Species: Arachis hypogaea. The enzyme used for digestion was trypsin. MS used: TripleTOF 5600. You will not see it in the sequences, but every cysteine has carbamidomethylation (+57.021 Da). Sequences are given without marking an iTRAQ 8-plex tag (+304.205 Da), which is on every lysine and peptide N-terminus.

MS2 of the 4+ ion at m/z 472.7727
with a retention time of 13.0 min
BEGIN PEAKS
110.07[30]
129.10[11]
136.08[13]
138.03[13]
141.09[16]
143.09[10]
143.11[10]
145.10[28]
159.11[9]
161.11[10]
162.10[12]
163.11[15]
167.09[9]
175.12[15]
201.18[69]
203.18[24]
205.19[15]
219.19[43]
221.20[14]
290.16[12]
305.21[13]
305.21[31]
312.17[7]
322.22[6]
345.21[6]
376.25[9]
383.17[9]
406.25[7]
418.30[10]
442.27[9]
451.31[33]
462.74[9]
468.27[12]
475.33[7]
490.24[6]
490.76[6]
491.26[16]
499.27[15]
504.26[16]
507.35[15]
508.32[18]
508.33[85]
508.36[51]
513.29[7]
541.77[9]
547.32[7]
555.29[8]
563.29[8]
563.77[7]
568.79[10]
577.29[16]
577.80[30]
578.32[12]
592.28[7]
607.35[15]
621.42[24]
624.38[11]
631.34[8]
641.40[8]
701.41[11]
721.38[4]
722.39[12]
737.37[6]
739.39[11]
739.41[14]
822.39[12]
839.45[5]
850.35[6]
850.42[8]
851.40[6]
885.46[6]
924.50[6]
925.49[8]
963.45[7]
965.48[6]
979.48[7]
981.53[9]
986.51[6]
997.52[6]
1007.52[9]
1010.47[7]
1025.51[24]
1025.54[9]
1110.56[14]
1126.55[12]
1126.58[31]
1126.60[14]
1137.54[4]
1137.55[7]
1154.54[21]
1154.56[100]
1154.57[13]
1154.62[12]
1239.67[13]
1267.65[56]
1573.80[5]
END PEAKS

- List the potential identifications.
  YRDQGTELLGK
Reliability: 99%

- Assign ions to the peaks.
  136.08 -> imm Y | 305.21 -> intact tag | 451.31 -> y1 | 462.74 -> b5(2+) | 468.27 -> b1 | 504.26 -> b6-H2O(2+) | 508.33 -> y2 | 568.79 -> b7-H2O(2+) | 577.80 -> b7(2+) | 607.35 -> b2-NH3 | 621.42 -> y3 | 624.38 -> b2 | 721.38 -> b3-H2O | 722.39 -> b3-NH3 | 739.41 -> b3 | 850.42 -> b4-NH3 | 924.50 -> b5 | 1007.52 -> b6-H2O | 1025.54 -> b6 | 1126.58 -> a7 | 1137.54 -> b7-NH3 | 1154.57 -> b7 | 1239.67 -> a8 | 1267.65 -> b8